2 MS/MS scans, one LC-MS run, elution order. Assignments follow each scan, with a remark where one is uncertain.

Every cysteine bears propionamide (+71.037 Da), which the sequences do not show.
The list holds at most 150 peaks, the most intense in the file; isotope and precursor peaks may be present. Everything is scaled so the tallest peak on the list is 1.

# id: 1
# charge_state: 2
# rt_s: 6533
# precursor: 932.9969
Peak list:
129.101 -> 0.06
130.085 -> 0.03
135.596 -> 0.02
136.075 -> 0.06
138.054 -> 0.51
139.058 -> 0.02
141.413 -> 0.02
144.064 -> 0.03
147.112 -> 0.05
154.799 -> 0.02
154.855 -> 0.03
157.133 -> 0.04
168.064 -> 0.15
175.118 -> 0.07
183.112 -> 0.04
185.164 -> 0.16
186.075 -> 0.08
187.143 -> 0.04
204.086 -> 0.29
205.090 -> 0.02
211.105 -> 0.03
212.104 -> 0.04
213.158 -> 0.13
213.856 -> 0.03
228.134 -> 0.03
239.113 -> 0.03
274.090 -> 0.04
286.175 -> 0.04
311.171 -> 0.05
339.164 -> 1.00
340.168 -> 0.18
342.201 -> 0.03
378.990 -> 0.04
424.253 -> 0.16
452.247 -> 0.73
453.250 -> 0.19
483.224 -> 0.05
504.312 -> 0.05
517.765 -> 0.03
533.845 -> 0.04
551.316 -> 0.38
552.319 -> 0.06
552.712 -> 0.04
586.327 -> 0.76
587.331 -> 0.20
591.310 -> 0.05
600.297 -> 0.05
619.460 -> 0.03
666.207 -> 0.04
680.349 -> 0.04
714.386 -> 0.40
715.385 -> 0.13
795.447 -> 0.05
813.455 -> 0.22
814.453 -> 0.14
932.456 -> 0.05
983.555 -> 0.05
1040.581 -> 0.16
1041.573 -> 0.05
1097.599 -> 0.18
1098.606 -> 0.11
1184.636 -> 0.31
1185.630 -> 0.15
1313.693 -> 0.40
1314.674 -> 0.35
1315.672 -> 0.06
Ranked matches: no reliable match

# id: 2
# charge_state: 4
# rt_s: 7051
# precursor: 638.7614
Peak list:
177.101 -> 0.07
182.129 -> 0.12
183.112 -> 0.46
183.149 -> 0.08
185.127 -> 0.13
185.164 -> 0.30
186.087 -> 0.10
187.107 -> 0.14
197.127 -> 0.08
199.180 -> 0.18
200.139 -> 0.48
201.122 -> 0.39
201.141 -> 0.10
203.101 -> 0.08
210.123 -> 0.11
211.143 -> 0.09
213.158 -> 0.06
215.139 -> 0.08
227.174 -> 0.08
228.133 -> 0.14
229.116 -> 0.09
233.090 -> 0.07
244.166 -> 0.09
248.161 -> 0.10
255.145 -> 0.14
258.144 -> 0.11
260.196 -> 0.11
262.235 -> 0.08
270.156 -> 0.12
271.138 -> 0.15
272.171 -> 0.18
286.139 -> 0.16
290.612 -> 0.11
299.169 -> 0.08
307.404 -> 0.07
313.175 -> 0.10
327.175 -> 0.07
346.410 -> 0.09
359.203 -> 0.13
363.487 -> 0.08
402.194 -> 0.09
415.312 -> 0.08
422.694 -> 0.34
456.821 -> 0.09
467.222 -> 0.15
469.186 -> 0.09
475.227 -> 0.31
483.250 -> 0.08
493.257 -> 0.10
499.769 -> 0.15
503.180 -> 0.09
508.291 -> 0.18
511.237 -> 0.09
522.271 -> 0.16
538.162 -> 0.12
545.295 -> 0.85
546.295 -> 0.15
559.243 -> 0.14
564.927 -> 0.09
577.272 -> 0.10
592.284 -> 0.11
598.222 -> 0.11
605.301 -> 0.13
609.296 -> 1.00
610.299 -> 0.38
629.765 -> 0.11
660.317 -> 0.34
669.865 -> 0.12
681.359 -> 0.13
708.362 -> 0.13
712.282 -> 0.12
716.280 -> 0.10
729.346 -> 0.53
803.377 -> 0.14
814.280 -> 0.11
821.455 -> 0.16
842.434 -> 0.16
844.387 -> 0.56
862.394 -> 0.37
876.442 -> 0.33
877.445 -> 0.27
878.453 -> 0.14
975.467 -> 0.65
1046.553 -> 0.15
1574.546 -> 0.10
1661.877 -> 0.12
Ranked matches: unassigned

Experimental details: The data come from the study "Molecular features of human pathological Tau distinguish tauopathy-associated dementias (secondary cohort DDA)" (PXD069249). Source organism: Homo sapiens. The sample: material: brain tissue, Brodmann area 39; extract: sarkosyl-insoluble fraction; clinical group: corticobasal degeneration. The proteins had been digested by trypsin. Instrument used: Q Exactive HF. Fragmentation used: HCD.